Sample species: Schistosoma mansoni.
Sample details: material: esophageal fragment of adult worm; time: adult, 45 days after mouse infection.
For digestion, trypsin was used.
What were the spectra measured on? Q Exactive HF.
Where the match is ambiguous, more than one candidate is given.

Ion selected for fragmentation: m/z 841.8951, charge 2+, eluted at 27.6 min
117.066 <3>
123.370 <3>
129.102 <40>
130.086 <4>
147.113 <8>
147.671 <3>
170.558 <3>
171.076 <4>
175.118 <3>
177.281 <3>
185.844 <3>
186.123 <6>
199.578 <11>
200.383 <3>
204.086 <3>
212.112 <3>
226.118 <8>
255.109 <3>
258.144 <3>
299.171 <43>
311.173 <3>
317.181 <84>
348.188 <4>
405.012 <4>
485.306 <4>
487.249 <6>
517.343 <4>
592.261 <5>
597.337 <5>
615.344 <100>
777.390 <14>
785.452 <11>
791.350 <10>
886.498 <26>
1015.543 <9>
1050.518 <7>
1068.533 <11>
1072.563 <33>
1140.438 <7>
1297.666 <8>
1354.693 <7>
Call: KLSTLSM[Oxidation]DGGDVDNSK
Assignment confidence: 0.90
Modified residues: oxidation on M7
Molecular formula: C67H115N19O29S
Monoisotopic mass: 1681.7829 Da
Error: -4.3 ppm
Bond coverage: 4 of 15
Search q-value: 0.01
Neutral mass: 1681.776 Da
Order taken from the database: K1-L5, S6-D8, G9-D13, N14-S15
Annotated peaks: 129.102 [y1-H2O], 791.350 [y8], 147.113 [y1], 1140.438 [y11], 348.188 [y3], 130.086 [y1-NH3]